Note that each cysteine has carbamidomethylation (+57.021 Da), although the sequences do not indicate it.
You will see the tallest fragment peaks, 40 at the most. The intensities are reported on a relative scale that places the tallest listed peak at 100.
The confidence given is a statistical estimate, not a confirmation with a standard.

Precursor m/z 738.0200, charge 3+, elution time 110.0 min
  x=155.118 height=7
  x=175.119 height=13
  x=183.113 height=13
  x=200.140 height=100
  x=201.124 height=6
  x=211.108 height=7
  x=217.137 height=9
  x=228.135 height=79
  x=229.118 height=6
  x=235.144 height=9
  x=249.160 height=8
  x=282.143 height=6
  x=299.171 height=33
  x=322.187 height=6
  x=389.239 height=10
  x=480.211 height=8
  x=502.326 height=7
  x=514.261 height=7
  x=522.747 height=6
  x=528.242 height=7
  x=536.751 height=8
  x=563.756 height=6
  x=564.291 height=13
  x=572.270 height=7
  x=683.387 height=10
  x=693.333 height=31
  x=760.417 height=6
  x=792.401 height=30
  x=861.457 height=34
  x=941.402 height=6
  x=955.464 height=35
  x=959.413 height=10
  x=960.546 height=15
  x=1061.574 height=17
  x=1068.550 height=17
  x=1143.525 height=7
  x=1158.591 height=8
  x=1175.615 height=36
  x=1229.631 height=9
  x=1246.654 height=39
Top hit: EAGSQKDENLALYVENQFR at M+1 (probable, 90%)
Modifications: none
Elemental formula: C95H147N27O34
From protein: Transferrin receptor protein 1 (TFRC, P02786)
Organism: Homo sapiens
Neutral mass: 2211.038 Da (M+1 peak)
Labelled peaks:
175.119 y1+
322.187 y2+
564.291 y4+
693.333 y5+
792.401 y6+
955.464 y7+
1068.550 y8+
959.413 b9+
480.211 b9++
536.751 b10++
1143.525 b11+
572.270 b11++
941.402 b9-H2O+
528.242 b10-NH3++
563.756 b11-NH3++
299.171 int(NLA)

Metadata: The sample was prepared from Homo sapiens. The sample: material: cord blood-derived erythroid cells; fraction: SCX fraction 2; method: Q Exactive, label-free. Cleaved with trypsin. Acquired with HCD fragmentation.